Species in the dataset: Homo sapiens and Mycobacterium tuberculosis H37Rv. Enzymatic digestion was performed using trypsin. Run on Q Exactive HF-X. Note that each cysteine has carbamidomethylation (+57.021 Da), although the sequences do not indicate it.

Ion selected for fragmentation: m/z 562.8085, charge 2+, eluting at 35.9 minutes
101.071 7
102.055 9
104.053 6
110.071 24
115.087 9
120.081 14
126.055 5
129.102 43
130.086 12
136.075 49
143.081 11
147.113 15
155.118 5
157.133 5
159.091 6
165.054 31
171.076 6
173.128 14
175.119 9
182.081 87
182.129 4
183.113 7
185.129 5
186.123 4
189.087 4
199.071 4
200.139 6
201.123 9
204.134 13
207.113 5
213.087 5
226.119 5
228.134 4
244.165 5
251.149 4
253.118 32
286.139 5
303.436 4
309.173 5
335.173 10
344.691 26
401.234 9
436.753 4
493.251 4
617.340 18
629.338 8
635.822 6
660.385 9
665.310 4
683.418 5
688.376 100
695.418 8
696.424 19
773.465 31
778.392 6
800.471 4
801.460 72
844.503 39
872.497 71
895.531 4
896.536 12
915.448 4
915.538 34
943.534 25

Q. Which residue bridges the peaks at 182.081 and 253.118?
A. Delta = 71.037; match: alanine (A) (residue mass 71.037).

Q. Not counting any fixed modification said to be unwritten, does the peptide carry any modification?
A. No modifications to list.

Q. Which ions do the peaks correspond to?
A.
- y1 +Y, 182.081
- y2 +A, 253.118
- b5, 617.340
- b5^2+, 309.173
- b6 +A, 688.376
- b6^2+, 344.691
- b7 +I, 801.460
- b7^2+, 401.234
- b8 +A, 872.497
- b8^2+, 436.753
- b9 +A, 943.534
- a6, 660.385
- a7, 773.465
- a8, 844.503
- a9, 915.538
- internal AA-CO, 115.087
- internal AA, 143.081
- internal AI-CO, 157.133
- internal TV-CO, 173.128
- internal TV-H2O, 183.113
- internal AI, 185.129
- internal TV, 201.123
- imm Y, 136.075

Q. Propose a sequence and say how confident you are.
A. RPYTVAIAAY 98%